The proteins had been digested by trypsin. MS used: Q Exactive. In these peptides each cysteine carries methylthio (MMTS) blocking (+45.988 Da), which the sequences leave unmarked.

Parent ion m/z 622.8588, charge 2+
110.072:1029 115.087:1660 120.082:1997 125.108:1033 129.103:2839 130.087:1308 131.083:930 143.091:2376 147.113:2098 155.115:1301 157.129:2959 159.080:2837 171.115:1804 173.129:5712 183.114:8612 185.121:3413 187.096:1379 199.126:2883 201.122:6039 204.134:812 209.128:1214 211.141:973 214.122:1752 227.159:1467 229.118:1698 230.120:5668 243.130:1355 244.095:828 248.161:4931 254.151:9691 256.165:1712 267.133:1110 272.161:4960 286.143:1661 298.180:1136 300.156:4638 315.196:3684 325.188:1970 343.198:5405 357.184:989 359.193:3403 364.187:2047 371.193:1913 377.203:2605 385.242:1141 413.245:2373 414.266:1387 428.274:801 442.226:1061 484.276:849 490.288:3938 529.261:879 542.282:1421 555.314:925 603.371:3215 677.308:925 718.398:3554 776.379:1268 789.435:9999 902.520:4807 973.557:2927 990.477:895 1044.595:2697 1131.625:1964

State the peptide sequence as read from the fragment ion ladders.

Given a precursor m/z of 622.8588 and a charge of 2+, the neutral mass equals 1243.703 Da.

Reading from the C-terminal end, the y series starts at water plus a proton (19.018):
y1 147.113: +128.095 = K
y2 248.161: +101.048 = T
y3 377.203: +129.042 = E
y4 490.288: +113.085 = L/I
y5 603.371: +113.083 = L/I
y6 718.398: +115.027 = D
y7 789.435: +71.037 = A
y8 902.520: +113.085 = L/I
y9 973.557: +71.037 = A
y10 1044.595: +71.038 = A
y11 1131.625: +87.030 = S
The last y ion falls 113.09 short of MH+, which corresponds to L/I

For the b series, read from the N-terminus and start from a proton (1.007):
b2 201.122: +200.115 = possibly L/I + S, or T + V (order not shown)
b3 272.161: +71.039 = A
b4 343.198: +71.037 = A

Result: LSAAIADILETK, 1243.702 Da (calculated). The mass differences alone cannot distinguish L from I.

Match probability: 99%
Fragment assignments: y(7) at 789.435 | b(3)-H2O at 254.151 | b(2)-H2O at 183.114 | b(2) at 201.122 | a(2) at 173.129 | b(4) at 343.198 | b(3) at 272.161 | y(2) at 248.161 | y(8) at 902.520 | internal IAD at 300.156 | y(4) at 490.288 | y(6) at 718.398 | y(3)-H2O at 359.193 | y(5) at 603.371 | y(9) at 973.557 | y(1)-H2O at 129.103 | y(10) at 1044.595 | y(3) at 377.203 | y(1) at 147.113 | b(4)-H2O at 325.188 | y(11) at 1131.625 | internal AIAD at 371.193 | internal AAI at 256.165 | internal DI at 229.118 | y(1)-NH3 at 130.087